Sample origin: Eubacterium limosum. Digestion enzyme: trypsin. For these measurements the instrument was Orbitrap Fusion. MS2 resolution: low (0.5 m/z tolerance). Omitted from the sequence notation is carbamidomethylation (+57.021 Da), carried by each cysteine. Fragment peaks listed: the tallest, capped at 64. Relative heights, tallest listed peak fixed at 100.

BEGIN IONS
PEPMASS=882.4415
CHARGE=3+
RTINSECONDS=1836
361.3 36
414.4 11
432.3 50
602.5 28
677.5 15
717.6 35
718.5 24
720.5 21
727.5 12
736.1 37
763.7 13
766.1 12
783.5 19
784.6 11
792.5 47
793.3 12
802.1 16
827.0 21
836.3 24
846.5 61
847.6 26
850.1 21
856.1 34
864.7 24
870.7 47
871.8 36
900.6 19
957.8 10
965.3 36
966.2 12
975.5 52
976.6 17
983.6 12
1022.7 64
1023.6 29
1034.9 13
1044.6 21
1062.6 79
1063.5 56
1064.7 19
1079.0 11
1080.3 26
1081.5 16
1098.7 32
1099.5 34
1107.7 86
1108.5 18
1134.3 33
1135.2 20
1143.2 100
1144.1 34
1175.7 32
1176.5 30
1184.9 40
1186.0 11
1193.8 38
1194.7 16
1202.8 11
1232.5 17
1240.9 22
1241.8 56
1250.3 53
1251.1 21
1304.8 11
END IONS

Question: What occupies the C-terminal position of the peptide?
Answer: K, lysine.

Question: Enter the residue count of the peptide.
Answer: It contains 24 residues.

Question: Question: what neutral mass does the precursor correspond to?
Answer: Neutral mass = 3 × (m/z − 1.00728) = 2644.303 Da.

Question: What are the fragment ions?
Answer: y3 at 361.3; y4-H2O at 414.4; y4 at 432.3; y6 at 602.5; y13(2+) or y7 at 717.6; b13(2+) at 736.1; b14-H2O(2+) at 783.5; b14(2+) at 792.5; y22(3+) at 802.1; b15-H2O(2+) at 827.0; b15(2+) at 836.3; y8 at 846.5; y8 iso1 at 847.6; b16(2+) at 900.6; b17(2+) at 965.3; y9 at 975.5; y9 iso1 at 976.6; b18(2+) at 1022.7; y10-H2O at 1044.6; y10 at 1062.6; y10 iso1 at 1063.5; b10 at 1098.7; b20(2+) at 1107.7; b21(2+) at 1143.2; y11 at 1175.7; b22(2+) at 1193.8; b23(2+) at 1250.3; y12 at 1304.8

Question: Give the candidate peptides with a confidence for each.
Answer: ELTEKPGETLNEELSEEDGLATIK, confident

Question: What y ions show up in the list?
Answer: y3, y4, y6, y8, y9, y10, y11, y12 and y22.

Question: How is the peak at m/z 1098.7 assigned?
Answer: The peak at m/z 1098.7 is the ion b10, which here means the first 10 residues (ELTEKPGETL), charge 1+.